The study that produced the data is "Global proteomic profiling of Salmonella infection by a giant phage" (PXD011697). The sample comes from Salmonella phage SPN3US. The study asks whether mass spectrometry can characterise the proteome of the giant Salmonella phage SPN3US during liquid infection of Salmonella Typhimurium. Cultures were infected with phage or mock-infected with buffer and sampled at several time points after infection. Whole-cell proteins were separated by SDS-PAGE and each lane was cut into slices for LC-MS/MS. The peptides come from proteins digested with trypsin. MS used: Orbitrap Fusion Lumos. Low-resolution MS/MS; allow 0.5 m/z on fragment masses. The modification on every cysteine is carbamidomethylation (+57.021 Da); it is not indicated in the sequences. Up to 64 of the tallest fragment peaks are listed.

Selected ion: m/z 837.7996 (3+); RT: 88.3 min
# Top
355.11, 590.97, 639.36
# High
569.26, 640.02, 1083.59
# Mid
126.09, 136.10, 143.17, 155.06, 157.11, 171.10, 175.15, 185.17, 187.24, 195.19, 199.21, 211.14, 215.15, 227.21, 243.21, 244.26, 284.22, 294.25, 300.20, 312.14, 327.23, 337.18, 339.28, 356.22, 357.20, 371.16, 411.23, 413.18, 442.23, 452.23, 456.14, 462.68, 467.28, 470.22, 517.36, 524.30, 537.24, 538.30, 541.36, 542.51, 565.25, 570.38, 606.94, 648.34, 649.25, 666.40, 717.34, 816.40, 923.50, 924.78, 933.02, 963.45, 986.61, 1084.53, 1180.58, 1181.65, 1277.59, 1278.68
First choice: AVLEGVPEQPLTPPPGIVTVNIDR
Confidence: 99%
PTMs: none
Formula: C113H187N29O35
Mass error: +1.0 ppm
Explained intensity: 53%
Neutral mass: 2510.377 Da
Order not shown by the fragments: A1-V2, P7-T12, G16-I17, T19-V20, N21-D23
Fragment annotation: 175.15 -> y1, 517.36 -> y4, 717.34 -> y6, 816.40 -> y7, 986.61 -> y9, 1083.59 -> y10, 1180.58 -> y11, 590.97 -> y11^2, 1277.59 -> y12, 639.36 -> y12^2, 171.10 -> b2, 284.22 -> b3, 413.18 -> b4, 470.22 -> b5, 569.26 -> b6, 157.11 -> y1-H2O, 452.23 -> b5-H2O, 648.34 -> b7-H2O, 143.17 -> a2, 442.23 -> a5, 666.40 -> b7 or b13^2, 570.38 -> b6 isotope, 649.25 -> b7-H2O isotope, 1084.53 -> y10 isotope, 1181.65 -> y11 isotope, 1278.68 -> y12 isotope